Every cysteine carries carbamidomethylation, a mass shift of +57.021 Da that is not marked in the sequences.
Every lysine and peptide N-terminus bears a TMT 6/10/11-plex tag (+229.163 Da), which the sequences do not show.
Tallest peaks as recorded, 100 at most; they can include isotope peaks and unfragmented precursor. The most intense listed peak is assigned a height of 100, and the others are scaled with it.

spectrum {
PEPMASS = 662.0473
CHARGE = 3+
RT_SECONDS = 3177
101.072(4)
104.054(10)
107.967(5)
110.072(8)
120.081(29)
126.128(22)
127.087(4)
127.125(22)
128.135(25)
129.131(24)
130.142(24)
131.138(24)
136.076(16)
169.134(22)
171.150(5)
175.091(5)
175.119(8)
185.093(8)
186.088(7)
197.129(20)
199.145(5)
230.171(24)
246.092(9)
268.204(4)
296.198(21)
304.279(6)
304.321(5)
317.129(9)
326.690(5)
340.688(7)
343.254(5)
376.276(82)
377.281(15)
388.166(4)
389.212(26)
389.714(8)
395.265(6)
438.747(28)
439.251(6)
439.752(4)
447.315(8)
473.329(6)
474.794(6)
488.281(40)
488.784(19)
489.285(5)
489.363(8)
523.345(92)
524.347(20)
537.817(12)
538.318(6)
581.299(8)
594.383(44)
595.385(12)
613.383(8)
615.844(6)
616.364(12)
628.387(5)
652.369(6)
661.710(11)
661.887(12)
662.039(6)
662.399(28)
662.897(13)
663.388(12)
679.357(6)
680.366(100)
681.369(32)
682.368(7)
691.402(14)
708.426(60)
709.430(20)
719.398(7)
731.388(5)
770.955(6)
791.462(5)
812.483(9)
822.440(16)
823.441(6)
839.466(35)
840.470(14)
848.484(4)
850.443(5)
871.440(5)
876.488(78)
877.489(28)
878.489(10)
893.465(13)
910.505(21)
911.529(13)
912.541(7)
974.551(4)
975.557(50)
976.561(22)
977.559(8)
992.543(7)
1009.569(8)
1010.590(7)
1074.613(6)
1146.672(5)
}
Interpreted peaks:
m/z 104.054: imm(M)
m/z 120.081: imm(F)
m/z 126.128: reporter ion
m/z 127.125: reporter ion
m/z 128.135: reporter ion
m/z 129.131: reporter ion
m/z 130.142: reporter ion
m/z 131.138: reporter ion
m/z 169.134: internal VP-CO
m/z 171.150: internal VV-CO
m/z 186.088: internal NA
m/z 197.129: internal VP
m/z 199.145: internal VV
m/z 230.171: tag ion
m/z 246.092: internal MN
m/z 296.198: internal VPV
m/z 317.129: internal AMN
m/z 376.276: y1
m/z 377.281: y1 13C
m/z 388.166: internal AMNA
m/z 395.265: internal VPVV
m/z 523.345: y2
m/z 524.347: y2 13C
m/z 581.299: b3
m/z 594.383: y3
m/z 595.385: y3 13C
m/z 616.364: b4-CH4SO
m/z 652.369: a4
m/z 680.366: b4
m/z 681.369: b4 13C
m/z 682.368: b4 13C2
m/z 691.402: y4-NH3
m/z 708.426: y4
m/z 709.430: y4 13C
m/z 812.483: b6-CH4SO
m/z 822.440: y5-NH3
m/z 823.441: y5-NH3 13C
m/z 839.466: y5
m/z 840.470: y5 13C
m/z 876.488: b6
m/z 877.489: b6 13C
m/z 878.489: b6 13C2
m/z 910.505: y6
m/z 975.557: b7
m/z 976.561: b7 13C
m/z 977.559: b7 13C2
m/z 992.543: y7-NH3
m/z 1009.569: y7
m/z 1074.613: b8
Top candidate: M[Oxidation]FGVPVVVAMNAFK (confident)
Modifications: oxidation on M1 | Molecular formula: C87[13C]8H152N18[15N]2O21S2 | Calculated monoisotopic mass: 1983.1091 Da | Precursor error: +5.5 ppm | Cleavages seen: 10 of 13 | Measured neutral mass: 1983.120 Da | Stretches of unproven order: M1-G3, P5-V6

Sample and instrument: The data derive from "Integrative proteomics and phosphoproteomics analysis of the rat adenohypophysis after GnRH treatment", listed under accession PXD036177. The sample material stems from Rattus norvegicus. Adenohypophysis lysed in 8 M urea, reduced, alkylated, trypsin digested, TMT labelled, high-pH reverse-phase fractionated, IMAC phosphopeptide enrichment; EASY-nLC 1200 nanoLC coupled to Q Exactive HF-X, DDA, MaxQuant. Conditions of this sample: material: adenohypophysis; multiplexed conditions: negative control and GnRH (gonadorelin) treated. Proteolysis was carried out with trypsin. How were the ions fragmented? By HCD.